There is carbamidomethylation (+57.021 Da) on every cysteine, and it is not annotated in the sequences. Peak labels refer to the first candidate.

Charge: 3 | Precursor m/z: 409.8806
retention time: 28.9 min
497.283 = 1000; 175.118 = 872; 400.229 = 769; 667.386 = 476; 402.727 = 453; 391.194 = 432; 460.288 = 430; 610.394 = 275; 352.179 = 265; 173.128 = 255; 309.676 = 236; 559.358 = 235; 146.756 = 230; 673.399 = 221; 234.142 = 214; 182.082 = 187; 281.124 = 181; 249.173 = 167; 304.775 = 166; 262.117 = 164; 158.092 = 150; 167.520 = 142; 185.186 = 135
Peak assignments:
* 175.118 = y1 +R
* 400.229 = y3 +PQ
* 497.283 = y4 +P
* 667.386 = y6 +GL
* 402.727 = y7 2+ +H
* 281.124 = b4 2+
* 158.092 = y1-NH3
Ranking:
1. FFEHGLPPQR (confidence 0.99)
Chemical formula: C58H82N16O14
Theoretical neutral mass: 1226.6196 Da
Precursor mass error: +0.3 ppm
Share of listed intensity explained: 51%
Bond coverage: 5 of 9
Measured neutral mass: 1226.620 Da
Order not shown by the fragments: F1-E3, G5-L6, P8-Q9

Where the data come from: In terms of species, the sample is from Arabidopsis thaliana. Proteins were digested with trypsin.